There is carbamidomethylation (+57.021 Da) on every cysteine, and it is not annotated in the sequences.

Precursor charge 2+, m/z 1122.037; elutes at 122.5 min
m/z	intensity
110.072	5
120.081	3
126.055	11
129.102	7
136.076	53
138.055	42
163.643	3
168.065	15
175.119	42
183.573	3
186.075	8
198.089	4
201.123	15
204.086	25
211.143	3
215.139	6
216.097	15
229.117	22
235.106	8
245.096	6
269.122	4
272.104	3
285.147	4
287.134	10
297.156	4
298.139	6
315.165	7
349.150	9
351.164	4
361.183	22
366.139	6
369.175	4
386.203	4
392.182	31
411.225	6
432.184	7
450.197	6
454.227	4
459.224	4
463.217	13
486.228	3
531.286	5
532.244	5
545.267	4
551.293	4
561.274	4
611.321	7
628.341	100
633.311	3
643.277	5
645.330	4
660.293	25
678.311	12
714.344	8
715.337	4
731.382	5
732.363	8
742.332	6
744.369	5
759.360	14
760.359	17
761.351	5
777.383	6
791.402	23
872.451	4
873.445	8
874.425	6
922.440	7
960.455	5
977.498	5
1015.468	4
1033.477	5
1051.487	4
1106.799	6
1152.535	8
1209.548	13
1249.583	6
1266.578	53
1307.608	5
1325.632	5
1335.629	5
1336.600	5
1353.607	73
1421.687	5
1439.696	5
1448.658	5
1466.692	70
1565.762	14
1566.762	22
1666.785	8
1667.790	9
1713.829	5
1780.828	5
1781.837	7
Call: DLYANTVLSGGTT[Formyl]MYPGIADR (prob. 45%); or DLYANTVLSGGTT[Formyl]MYPGLADR (prob. 45%)
Mass alone cannot separate the I and L versions.
Ions assigned (first sequence): 136.076: Imm-Y; 175.119: y1; 201.123: a2; 216.097: internal NT; 229.117: b2; 235.106: internal YA; 269.122: internal ANT-H2O; 287.134: internal ANT; 297.156: internal NTV-H2O; 315.165: internal NTV; 349.150: internal YAN; 361.183: y3; 386.203: internal ANTV; 392.182: b3; 450.197: internal YANT; 454.227: internal PGIAD; 463.217: b4; 531.286: y5; 611.321: y6-NH3; 628.341: y6; 660.293: b6-H2O; 678.311: b6; 759.360: b7-H2O; 760.359: b7-NH3; 777.383: b7; 791.402: y7; 872.451: b8-H2O; 873.445: b8-NH3; 922.440: y8; 960.455: b9-NH3; 977.498: b9; 1033.477: y9-H2O; 1051.487: y9; 1152.535: y10; 1209.548: y11; 1266.578: y12; 1336.600: y13-NH3; 1353.607: y13; 1466.692: y14; 1565.762: y15; 1566.762: y15 iso1; 1780.828: y17; 1781.837: y17 iso1

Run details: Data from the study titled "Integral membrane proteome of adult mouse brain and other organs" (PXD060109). Species: Mus musculus. Sample conditions: genotype: wild type; material: spleen; extract: integral membrane fraction (carbonate-extracted); time: adult. Digest: trypsin.